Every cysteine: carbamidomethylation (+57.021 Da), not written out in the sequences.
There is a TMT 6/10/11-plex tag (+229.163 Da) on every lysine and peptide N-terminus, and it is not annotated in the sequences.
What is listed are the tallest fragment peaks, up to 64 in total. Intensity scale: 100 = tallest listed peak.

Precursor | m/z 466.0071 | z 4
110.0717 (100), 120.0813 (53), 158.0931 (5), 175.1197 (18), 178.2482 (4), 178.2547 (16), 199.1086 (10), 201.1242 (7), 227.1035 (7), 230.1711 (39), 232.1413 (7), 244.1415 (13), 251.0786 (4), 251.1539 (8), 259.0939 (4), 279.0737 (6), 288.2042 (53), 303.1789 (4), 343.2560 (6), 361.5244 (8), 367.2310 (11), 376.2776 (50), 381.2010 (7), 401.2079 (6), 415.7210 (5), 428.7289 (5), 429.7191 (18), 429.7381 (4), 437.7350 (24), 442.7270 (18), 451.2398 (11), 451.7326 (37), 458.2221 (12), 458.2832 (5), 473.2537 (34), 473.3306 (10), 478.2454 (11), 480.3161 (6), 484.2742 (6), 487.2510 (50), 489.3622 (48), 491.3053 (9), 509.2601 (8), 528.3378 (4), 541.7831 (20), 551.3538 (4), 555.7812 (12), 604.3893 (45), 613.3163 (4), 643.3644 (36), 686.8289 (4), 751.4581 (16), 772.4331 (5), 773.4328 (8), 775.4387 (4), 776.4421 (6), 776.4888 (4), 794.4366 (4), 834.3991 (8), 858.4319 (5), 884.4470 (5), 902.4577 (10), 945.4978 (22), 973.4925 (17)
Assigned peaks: [(376.2776, "y1"), (489.3622, "y2"), (604.3893, "y3"), (751.4581, "y4"), (251.1539, "b2^2"), (401.2079, "b5^2"), (902.4577, "b6"), (451.7326, "b6^2"), (973.4925, "b7"), (487.2510, "b7^2"), (555.7812, "b8^2"), (686.8289, "b10^2"), (458.2221, "b10^3"), (367.2310, "y4-18^2"), (484.2742, "b2-17"), (613.3163, "b3-17"), (884.4470, "b6-18"), (442.7270, "b6-18^2"), (478.2454, "b7-18^2"), (945.4978, "a7"), (110.0717, "H immonium"), (120.0813, "F immonium"), (230.1711, "intact tag")]
Peptide candidates:
1. RDENGTAHFDLK - confident, 99%
Modifications: only the fixed ones; Formula: C75[13C]8H131N21[15N]2O25; Precursor mass error: +5.2 ppm; Share of listed intensity explained: 58%; Measured neutral mass: 1859.999 Da; Residues the ladder does not order: R1-D2, E3-G5

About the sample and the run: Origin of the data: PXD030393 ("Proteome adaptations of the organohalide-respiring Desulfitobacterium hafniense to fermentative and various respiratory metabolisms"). Sample origin: Desulfitobacterium hafniense DCB-2. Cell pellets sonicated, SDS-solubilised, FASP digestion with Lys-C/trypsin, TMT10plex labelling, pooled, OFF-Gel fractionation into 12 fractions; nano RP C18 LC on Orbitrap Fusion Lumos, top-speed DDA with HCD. Sample conditions: strain: DCB-2; material: cells; extract: OFF-Gel peptide fraction; fraction: 03. Digestion was done with trypsin. Run on Orbitrap Fusion Lumos, fragmented with HCD.